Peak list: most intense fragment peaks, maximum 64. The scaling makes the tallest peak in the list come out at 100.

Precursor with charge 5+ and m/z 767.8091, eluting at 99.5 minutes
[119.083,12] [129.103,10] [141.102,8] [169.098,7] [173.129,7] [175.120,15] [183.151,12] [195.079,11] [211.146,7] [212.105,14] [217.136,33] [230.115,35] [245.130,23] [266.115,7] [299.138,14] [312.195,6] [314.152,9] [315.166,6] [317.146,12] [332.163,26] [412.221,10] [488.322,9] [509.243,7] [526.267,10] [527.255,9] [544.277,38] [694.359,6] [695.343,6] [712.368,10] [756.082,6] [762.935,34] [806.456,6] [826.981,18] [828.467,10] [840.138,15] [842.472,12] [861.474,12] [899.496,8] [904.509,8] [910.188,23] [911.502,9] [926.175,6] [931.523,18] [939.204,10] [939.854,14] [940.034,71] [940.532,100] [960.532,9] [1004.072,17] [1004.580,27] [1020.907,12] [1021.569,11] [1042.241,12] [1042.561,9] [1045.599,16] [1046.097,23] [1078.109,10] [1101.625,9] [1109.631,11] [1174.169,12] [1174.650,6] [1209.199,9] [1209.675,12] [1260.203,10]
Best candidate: TQSLNPAPFSPLTAQQM[Oxidation]KPEKPSTLQRPQETVIR
Match confidence: 0.90
Modified residues: oxidation on M17
Molecular formula: C167H276N48O53S
Mass error: -0.2 ppm
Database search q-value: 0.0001
Protein: Afadin (AFDN, P55196)
Position in protein: 1446-1479
Order taken from the database: T1-Q2, L4-N5, P6-A7, P8-F9, P11-L12, T13-M17, P19-E20, P22-R27, P28-E30, T31-I33
Identified fragments:
[119.083,12] [?] [129.103,10] [?] [141.102,8] [?] [169.098,7] [?] [173.129,7] [?] [175.120,15] [y1] [183.151,12] [?] [195.079,11] [?] [211.146,7] [?] [212.105,14] [b2-H2O] [217.136,33] [?] [230.115,35] [b2] [245.130,23] [?] [266.115,7] [?] [299.138,14] [b3-H2O] [312.195,6] [internal PLT] [314.152,9] [internal PFS-H2O] [315.166,6] [internal SLN] [317.146,12] [b3] [332.163,26] [internal PFS] [412.221,10] [b4-H2O] [488.322,9] [y4] [509.243,7] [?] [526.267,10] [b5-H2O] [527.255,9] [b5-NH3] [544.277,38] [b5] [694.359,6] [b7-H2O] [695.343,6] [b7-NH3] [712.368,10] [b7] [756.082,6] [?] [762.935,34] [y13²⁺] [806.456,6] [?] [826.981,18] [y14²⁺] [828.467,10] [?] [840.138,15] [?] [842.472,12] [y7] [861.474,12] [y22³⁺] [899.496,8] [?] [904.509,8] [?] [910.188,23] [?] [911.502,9] [?] [926.175,6] [?] [931.523,18] [y24³⁺] [939.204,10] [?] [939.854,14] [?] [940.034,71] [y16²⁺] [940.532,100] [y16²⁺ 13C] [960.532,9] [y25³⁺] [1004.072,17] [y17²⁺] [1004.580,27] [y17²⁺ 13C] [1020.907,12] [?] [1021.569,11] [?] [1042.241,12] [?] [1042.561,9] [?] [1045.599,16] [?] [1046.097,23] [?] [1078.109,10] [?] [1101.625,9] [?] [1109.631,11] [y9-NH3] [1174.169,12] [?] [1174.650,6] [?] [1209.199,9] [?] [1209.675,12] [?] [1260.203,10] [?]

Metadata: The sample was prepared from Homo sapiens. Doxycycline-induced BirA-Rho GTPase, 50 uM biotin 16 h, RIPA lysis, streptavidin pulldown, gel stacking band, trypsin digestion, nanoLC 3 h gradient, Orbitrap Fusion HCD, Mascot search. Sample details: material: immortalized podocytes, streptavidin pulldown; treatment: BioID bait Cdc42; genotype: nucleotide-free mutant. Enzyme used for proteolysis: trypsin. Instrument of acquisition: Orbitrap Fusion.